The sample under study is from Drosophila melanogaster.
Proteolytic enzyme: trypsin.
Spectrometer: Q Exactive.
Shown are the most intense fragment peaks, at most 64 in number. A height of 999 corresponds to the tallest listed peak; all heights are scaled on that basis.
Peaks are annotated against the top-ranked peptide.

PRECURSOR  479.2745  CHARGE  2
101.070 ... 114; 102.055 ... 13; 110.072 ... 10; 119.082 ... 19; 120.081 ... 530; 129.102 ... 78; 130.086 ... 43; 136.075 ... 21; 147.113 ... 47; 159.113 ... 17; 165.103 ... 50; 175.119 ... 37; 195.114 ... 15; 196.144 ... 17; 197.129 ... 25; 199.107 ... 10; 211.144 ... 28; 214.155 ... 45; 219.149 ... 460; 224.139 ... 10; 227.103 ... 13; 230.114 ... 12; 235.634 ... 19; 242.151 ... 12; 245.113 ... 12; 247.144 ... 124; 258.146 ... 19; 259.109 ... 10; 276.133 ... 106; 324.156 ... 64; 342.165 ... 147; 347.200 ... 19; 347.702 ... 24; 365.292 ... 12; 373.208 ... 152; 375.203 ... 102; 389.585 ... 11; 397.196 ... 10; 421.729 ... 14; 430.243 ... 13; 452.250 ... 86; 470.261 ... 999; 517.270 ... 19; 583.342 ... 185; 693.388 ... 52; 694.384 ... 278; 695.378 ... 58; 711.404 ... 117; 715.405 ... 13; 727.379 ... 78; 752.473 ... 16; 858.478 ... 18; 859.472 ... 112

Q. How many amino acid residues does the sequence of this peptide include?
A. Length: 8 residues.

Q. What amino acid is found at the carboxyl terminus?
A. It is lysine (K).

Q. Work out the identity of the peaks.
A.
  470.261 y4
  120.081 F immonium
  219.149 a2
  694.384 y6-NH3
  583.342 y5
  373.208 y3
  247.144 b2
  711.404 y6
  101.070 Q immonium
  276.133 FQ internal
  375.203 b3
  452.250 y4-H2O
  129.102 y1-H2O
  324.156 PPE internal
  693.388 y6-H2O
  147.113 y1
  214.155 QL-CO internal
  130.086 y1-NH3
  211.144 LP internal
  258.146 y2-H2O
  235.634 y4++
  347.200 y6-H2O++
  858.478 y7
  195.114 PP internal
  102.055 E immonium
  227.103 PE internal
  242.151 QL internal
  199.107 PE-CO internal

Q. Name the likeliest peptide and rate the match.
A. VFQLPPEK, 99%

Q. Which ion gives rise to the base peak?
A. m/z 470.261 is y4: the last 4 residues (PPEK), charge 1+.

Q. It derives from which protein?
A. Male fertility factor kl3 (kl-3, A8Y5B7), residues 900 to 907.

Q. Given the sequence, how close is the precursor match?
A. Theoretical m/z = 479.2738, thus error = +1.4 ppm.

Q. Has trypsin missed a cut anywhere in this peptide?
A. There are none.